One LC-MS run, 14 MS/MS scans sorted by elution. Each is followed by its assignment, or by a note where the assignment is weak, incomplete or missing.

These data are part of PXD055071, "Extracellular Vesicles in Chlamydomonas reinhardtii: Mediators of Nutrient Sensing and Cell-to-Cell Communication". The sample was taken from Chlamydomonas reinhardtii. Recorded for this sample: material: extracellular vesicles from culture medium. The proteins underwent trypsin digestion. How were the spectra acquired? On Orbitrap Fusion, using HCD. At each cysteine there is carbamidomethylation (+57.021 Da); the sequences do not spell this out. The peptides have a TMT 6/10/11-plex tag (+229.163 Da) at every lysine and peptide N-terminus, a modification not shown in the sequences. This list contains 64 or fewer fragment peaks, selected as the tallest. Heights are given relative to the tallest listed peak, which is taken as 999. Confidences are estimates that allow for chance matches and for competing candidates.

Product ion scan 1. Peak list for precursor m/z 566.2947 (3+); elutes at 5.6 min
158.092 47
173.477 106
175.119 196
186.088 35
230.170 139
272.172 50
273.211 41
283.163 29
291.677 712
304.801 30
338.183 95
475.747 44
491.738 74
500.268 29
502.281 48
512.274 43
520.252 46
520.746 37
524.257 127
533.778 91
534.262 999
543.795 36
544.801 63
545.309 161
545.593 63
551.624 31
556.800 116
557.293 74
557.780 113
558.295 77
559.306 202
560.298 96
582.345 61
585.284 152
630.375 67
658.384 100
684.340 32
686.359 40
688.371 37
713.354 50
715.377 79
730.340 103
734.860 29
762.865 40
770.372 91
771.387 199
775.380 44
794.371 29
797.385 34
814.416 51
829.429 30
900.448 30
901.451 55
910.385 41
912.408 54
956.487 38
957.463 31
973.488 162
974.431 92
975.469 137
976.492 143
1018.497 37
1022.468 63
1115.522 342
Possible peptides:
1. TGGGGVGGGGGGDGPRPR, probability 0.90
Assignments:
158.09: y1-NH3
175.12: y1
230.17: cleaved tag
272.17: y2
283.16: y5-NH3 2+
291.68: y5 2+
491.74: y11 2+
502.28: b4
520.25: y12 2+
559.31: b5
560.30: prec-H2O 3+
582.35: y5
630.38: a6
658.38: b6
713.35: b16 2+
829.43: b9
1022.47: y12-NH3
1115.52: b13

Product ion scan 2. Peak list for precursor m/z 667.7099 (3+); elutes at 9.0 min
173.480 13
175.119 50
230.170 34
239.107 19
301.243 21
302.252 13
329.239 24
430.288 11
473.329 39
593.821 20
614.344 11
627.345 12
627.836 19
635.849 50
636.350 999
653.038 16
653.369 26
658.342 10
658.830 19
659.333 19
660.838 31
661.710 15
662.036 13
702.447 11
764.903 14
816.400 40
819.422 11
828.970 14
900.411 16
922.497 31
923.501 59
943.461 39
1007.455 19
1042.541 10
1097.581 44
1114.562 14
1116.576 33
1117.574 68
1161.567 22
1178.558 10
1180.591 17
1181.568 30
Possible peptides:
1. DAASRPAATGTAGATPK, probability 0.35
Assignments:
230.17: cleaved tag
473.33: y2
661.71: prec-H2O 3+
662.04: prec-NH3 3+
702.45: y5
764.90: b15 2+
828.97: y16 2+

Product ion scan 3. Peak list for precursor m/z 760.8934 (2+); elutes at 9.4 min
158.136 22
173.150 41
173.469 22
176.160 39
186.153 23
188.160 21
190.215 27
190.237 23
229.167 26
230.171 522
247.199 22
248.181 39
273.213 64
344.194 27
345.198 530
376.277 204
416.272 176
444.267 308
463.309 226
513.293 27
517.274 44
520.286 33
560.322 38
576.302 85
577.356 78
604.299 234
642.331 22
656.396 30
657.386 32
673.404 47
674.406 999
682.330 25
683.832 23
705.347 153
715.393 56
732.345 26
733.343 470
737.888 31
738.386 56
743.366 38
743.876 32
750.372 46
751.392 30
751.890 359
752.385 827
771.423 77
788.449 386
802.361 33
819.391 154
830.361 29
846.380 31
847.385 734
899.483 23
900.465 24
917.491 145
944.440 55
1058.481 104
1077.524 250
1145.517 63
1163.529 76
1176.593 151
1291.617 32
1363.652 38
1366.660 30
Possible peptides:
1. DVCENPNSK, probability 0.99
Assignments:
230.17: cleaved tag
345.20: b1
376.28: y1
416.27: a2
444.27: b2
463.31: y2
560.32: y3-NH3
576.30: a3
577.36: y3
604.30: b3
656.40: y4-H2O
657.39: y4-NH3
674.41: y4
705.35: a4
733.34: b4
751.89: prec-H2O 2+
752.39: prec-NH3 2+
771.42: y5-NH3
788.45: y5
819.39: a5
830.36: b5-NH3
847.39: b5
899.48: y6-H2O
900.47: y6-NH3
917.49: y6
944.44: b6
1058.48: b7
1077.52: y7
1145.52: b8
1176.59: y8

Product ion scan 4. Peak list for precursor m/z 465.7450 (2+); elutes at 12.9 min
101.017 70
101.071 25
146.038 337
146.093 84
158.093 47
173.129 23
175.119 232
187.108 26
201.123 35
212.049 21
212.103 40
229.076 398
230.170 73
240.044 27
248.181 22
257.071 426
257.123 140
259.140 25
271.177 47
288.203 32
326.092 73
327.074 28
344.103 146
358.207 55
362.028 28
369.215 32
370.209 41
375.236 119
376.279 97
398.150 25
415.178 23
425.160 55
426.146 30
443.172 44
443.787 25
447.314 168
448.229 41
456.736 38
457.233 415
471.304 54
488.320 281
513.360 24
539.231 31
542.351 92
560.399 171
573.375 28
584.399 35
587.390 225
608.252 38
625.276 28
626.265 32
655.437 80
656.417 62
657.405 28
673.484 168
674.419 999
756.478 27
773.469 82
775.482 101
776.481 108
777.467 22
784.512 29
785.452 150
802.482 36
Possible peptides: unknown

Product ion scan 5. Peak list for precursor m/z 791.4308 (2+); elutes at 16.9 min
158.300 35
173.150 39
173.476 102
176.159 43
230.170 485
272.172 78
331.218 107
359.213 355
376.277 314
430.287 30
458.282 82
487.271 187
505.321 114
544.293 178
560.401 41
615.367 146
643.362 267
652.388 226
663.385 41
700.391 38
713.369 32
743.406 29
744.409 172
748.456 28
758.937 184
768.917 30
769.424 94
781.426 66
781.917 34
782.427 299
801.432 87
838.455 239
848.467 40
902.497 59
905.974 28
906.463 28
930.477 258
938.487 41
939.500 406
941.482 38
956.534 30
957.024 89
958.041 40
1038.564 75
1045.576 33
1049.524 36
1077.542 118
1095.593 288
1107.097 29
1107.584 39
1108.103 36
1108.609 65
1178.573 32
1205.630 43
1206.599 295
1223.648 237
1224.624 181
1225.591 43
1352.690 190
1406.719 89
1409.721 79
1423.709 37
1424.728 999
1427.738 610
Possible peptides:
1. EQGVTGEFEK, probability 0.99
Assignments:
230.17: cleaved tag
331.22: a1
359.21: b1
376.28: y1
487.27: b2
505.32: y2
544.29: b3
615.37: a4
643.36: b4
652.39: y3
744.41: b5
781.43: y4
782.43: prec-H2O 2+
801.43: b6
838.46: y5
930.48: b7
939.50: y6
1038.56: y7
1077.54: b8
1095.59: y8
1205.63: y9-H2O
1206.60: b9
1223.65: y9

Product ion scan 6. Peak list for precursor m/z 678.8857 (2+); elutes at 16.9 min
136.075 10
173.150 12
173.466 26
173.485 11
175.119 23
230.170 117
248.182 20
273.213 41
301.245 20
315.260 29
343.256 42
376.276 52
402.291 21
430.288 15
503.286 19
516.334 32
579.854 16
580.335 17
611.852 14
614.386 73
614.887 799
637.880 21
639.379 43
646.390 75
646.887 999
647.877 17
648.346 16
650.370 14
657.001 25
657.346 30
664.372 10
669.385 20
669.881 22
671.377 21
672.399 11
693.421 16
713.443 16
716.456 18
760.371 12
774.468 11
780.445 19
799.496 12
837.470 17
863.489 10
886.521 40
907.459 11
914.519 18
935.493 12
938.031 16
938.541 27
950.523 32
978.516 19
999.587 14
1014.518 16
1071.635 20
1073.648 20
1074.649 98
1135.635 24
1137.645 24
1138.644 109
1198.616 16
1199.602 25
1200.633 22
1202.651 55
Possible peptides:
1. LSM(ox)SLGM(ox)K, probability 0.90
Assignments:
230.17: cleaved tag
315.26: a1
343.26: b1
376.28: y1
402.29: a2
430.29: b2
516.33: y3-CH4SO
580.34: y3
646.89: prec-CH4SO 2+
669.88: prec-H2O 2+
693.42: y4
713.44: b5-CH4SO
716.46: y5-CH4SO
780.45: y5
863.49: y6-CH4SO
950.52: y7-CH4SO
1014.52: y7

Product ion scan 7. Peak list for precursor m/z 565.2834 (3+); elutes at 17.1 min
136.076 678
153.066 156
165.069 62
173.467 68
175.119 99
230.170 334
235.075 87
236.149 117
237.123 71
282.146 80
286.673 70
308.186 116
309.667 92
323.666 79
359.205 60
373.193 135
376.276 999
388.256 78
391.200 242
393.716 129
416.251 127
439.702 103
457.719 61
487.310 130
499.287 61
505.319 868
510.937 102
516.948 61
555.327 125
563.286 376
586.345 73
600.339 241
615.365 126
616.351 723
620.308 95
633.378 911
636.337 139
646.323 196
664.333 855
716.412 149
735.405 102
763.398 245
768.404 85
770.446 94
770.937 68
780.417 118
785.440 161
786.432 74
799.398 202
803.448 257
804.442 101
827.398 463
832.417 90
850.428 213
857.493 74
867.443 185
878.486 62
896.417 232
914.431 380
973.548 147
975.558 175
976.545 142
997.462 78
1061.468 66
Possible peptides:
1. WM(ox)TYSM(ox)QEK, probability 0.99
Assignments:
136.08: immonium Y
230.17: cleaved tag
235.08: internal SM(ox)
308.19: y3-H2O 2+
376.28: y1
388.26: a1
416.25: b1
487.31: y2-H2O
499.29: b2-CH4SO
505.32: y2
563.29: b2
600.34: b3-CH4SO
615.37: y3-H2O
616.35: y3-NH3
633.38: y3
636.34: a3
646.32: b3-H2O
664.33: b3
716.41: y4-CH4SO
763.40: b4-CH4SO
780.42: y4
799.40: a4
803.45: y5-CH4SO
827.40: b4
850.43: y5-NH3
867.44: y5
896.42: b5-H2O
914.43: b5
997.46: b6-CH4SO
1061.47: b6

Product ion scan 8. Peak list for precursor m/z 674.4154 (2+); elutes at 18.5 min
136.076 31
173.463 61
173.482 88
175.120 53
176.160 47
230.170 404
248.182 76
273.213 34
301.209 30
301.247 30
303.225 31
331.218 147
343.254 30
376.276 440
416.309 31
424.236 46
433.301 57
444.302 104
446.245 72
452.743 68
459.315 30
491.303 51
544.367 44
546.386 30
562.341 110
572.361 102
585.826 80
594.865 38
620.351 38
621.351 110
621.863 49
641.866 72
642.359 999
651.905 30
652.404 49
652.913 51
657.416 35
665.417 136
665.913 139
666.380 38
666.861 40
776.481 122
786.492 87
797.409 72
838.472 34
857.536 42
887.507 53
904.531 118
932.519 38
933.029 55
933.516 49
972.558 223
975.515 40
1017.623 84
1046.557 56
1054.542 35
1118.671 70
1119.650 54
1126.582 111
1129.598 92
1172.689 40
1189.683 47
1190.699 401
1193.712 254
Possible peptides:
1. TIQTIADK, probability 0.85
Assignments:
230.17: cleaved tag
303.23: a1
331.22: b1
376.28: y1
416.31: a2
444.30: b2
491.30: y2
544.37: a3
562.34: y3
572.36: b3
657.42: y4-H2O
665.42: prec-H2O 2+
665.91: prec-H2O 2+ iso1
786.49: b5
857.54: b6
887.51: y6-NH3
904.53: y6
972.56: b7
1017.62: y7

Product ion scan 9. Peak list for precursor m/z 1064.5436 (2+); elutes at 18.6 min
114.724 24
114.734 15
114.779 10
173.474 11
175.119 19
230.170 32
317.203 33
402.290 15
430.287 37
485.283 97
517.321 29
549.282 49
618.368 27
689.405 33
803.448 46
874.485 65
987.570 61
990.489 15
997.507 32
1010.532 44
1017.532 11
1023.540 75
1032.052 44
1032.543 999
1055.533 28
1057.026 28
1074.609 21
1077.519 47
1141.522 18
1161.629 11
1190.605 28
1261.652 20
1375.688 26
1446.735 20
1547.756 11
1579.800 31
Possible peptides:
1. SLSTANAISSTTTDGGLM(ox)R, probability 0.99
Assignments:
175.12: y1
230.17: cleaved tag
317.20: b1
402.29: a2
430.29: b2
485.28: y5-CH4SO
517.32: b3
549.28: y5
618.37: b4
689.41: b5
803.45: b6
874.49: b7
987.57: b8
990.49: y10-CH4SO
1032.54: prec-CH4SO 2+
1055.53: prec-H2O 2+
1074.61: b9
1077.52: y11-CH4SO
1141.52: y11
1161.63: b10
1190.61: y12-CH4SO
1375.69: y14-CH4SO
1579.80: b14

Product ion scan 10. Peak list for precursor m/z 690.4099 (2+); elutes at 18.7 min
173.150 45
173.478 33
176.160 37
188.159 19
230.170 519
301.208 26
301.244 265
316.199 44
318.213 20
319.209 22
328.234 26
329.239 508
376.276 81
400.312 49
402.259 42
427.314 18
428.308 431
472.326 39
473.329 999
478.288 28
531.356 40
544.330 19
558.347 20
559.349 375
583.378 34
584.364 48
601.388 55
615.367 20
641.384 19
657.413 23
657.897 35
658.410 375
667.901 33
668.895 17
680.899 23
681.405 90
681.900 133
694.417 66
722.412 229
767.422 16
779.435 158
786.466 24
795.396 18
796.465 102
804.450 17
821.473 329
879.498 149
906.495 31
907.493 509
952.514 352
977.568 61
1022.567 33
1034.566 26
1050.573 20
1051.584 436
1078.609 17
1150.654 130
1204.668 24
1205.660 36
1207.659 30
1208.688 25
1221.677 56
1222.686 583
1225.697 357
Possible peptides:
1. VVMYGQPK, probability 0.99
Assignments:
230.17: cleaved tag
301.24: a1
329.24: b1
376.28: y1
400.31: a2
428.31: b2
473.33: y2
531.36: a3
559.35: b3
583.38: y3-H2O
584.36: y3-NH3
601.39: y3
641.38: y4-NH3
658.41: y4
681.41: prec-H2O 2+
681.90: prec-NH3 2+
694.42: a4
722.41: b4
779.44: b5
804.45: y5-NH3
821.47: y5
879.50: a6
907.49: b6
952.51: y6
1034.57: y7-NH3
1051.58: y7

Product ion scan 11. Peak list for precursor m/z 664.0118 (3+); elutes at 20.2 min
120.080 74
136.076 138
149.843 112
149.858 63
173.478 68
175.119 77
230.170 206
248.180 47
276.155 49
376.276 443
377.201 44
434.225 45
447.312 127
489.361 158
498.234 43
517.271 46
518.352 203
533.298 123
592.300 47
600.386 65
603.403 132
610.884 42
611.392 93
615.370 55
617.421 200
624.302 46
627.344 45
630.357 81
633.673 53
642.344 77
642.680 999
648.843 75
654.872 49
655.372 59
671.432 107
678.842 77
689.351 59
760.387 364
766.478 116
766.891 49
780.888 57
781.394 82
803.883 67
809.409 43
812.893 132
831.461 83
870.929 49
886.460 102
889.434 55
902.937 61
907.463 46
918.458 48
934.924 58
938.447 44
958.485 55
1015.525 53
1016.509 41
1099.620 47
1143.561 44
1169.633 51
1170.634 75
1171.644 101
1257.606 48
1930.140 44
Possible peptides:
1. M(ox)REEGEAGAALLAEAAR, probability 0.45
Assignments:
175.12: y1
230.17: cleaved tag
377.20: b1
517.27: y5
533.30: b2
624.30: b10 2+
630.36: y6
642.68: prec-CH4SO 3+

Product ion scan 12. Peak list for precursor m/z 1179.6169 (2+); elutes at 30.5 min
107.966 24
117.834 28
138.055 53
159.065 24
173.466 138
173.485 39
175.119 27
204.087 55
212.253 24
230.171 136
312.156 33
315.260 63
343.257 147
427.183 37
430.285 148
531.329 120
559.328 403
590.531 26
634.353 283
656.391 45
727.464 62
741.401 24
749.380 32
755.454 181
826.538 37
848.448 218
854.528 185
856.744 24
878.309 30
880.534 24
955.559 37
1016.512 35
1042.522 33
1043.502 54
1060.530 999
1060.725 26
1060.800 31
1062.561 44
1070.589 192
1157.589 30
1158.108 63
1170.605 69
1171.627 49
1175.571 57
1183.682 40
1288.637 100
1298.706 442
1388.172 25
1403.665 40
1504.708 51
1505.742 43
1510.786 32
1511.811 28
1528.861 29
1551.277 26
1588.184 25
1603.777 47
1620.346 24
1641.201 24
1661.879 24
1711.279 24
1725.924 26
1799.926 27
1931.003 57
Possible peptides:
1. LSEPVVTDLDPDVDLTTGSR, probability 0.99
Assignments:
175.12: y1
230.17: cleaved tag
312.16: internal PDV
315.26: a1
343.26: b1
427.18: internal DPDV
430.29: b2
531.33: a3
559.33: b3
634.35: y6
656.39: b4
749.38: y7
755.45: b5
848.45: y8
854.53: b6
955.56: b7
1042.52: y10-H2O
1043.50: y10-NH3
1060.53: y10
1070.59: b8
1170.61: prec-H2O 2+
1175.57: y11
1183.68: b9
1288.64: y12
1298.71: b10
1403.67: y13
1504.71: y14
1510.79: b12
1603.78: y15
1799.93: y17

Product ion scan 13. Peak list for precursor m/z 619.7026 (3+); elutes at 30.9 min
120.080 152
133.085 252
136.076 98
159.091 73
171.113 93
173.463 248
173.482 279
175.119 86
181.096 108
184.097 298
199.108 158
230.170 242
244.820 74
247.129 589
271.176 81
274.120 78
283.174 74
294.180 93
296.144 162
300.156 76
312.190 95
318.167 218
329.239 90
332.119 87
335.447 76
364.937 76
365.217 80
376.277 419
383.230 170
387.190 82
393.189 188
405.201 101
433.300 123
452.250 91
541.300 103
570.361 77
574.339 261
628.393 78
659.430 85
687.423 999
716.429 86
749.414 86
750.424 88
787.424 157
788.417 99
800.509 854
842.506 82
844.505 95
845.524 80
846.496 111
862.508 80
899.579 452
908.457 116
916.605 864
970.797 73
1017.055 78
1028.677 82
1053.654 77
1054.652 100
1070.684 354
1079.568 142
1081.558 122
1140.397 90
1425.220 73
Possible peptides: unknown

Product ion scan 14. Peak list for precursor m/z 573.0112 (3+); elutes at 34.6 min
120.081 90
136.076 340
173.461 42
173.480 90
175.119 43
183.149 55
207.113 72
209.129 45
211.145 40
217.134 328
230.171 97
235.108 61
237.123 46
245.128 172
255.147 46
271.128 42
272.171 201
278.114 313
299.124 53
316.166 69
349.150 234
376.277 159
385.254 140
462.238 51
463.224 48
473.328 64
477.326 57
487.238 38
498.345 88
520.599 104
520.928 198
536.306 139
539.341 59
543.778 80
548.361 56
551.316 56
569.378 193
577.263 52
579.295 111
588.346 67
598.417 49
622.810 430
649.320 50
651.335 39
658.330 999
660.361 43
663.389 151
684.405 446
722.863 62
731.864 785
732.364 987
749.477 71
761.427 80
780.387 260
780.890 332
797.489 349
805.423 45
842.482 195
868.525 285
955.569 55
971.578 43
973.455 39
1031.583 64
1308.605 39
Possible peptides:
1. LEALGELVDATK, probability 0.90
Assignments:
230.17: cleaved tag
376.28: y1
477.33: y2
548.36: y3
663.39: y4
842.48: b6
955.57: b7